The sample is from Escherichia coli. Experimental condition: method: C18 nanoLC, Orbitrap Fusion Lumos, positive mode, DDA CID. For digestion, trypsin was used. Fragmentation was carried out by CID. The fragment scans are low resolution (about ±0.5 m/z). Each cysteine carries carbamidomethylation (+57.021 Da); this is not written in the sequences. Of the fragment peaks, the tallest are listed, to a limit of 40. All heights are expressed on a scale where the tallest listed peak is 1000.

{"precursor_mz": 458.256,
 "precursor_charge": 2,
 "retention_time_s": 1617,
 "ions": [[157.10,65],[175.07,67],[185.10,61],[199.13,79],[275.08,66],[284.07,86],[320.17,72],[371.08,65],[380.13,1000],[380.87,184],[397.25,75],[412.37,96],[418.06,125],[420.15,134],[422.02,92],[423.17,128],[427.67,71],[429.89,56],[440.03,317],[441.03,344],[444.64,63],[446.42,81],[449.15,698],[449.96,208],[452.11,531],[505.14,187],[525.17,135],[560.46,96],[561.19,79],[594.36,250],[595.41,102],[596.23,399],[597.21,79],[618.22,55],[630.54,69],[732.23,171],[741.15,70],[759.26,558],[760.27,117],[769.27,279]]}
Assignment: GVYAQLHK, probability 0.99
Elemental formula: C42H66N12O11 | Monoisotopic mass: 914.4974 Da | Explained intensity: 48% | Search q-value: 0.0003 | From protein: ATP-dependent lipid A-core flippase (msbA, P60753) | Taxon: Escherichia coli | Precursor neutral mass: 914.497 Da
Matched peaks:
157.10  b2+
284.07  y2+
320.17  b3+
380.13  y6++ or y3-NH3+
397.25  y3+
449.15  precursor-H2O++
525.17  y4+
596.23  y5+
597.21  y5+ 13C
759.26  y6+
760.27  y6+ 13C
769.27  b7+